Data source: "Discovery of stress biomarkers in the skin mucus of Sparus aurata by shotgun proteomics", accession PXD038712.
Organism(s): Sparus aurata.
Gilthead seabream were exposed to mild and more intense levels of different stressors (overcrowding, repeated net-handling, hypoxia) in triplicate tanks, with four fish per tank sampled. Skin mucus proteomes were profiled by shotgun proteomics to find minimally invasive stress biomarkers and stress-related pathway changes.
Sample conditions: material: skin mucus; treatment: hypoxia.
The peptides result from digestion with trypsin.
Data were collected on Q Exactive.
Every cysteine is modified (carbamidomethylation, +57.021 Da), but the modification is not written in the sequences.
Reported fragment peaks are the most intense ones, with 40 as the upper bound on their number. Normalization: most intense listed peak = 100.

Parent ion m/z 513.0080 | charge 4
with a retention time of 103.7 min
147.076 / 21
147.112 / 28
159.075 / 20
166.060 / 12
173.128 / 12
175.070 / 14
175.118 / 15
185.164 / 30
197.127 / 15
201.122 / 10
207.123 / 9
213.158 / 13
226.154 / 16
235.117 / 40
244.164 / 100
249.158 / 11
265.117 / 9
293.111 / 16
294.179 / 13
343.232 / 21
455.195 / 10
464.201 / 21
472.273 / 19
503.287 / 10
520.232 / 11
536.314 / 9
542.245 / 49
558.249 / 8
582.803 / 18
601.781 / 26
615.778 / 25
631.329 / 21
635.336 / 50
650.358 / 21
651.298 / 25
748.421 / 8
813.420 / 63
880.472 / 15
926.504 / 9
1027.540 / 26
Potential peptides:
1. KQGEDMHTVGFAIYEVPK | 0.99
Calculated mass: 2048.0037 Da | Precursor error: -0.4 ppm | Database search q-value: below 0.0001 | Protein match: calpain-2 (U5YQL7) | Organism: Sparus aurata | Neutral mass: 2048.003 Da | Stretches of unproven order: K1-D5, M6-T8, V9-G10
Fragment assignments:
147.076 / 21 none
147.112 / 28 y1
159.075 / 20 none
166.060 / 12 none
173.128 / 12 internal-TV-CO
175.070 / 14 none
175.118 / 15 none
185.164 / 30 none
197.127 / 15 internal-VP
201.122 / 10 internal-TV
207.123 / 9 none
213.158 / 13 none
226.154 / 16 y2-H2O
235.117 / 40 none
244.164 / 100 y2
249.158 / 11 none
265.117 / 9 internal-YE-CO
293.111 / 16 internal-YE
294.179 / 13 none
343.232 / 21 y3
455.195 / 10 b8-H2O²⁺
464.201 / 21 b8²⁺
472.273 / 19 y4
503.287 / 10 none
520.232 / 11 none
536.314 / 9 none
542.245 / 49 b10²⁺
558.249 / 8 b5
582.803 / 18 none
601.781 / 26 none
615.778 / 25 b11²⁺
631.329 / 21 none
635.336 / 50 y5
650.358 / 21 none
651.298 / 25 b12²⁺
748.421 / 8 y6
813.420 / 63 none
880.472 / 15 none
926.504 / 9 none
1027.540 / 26 none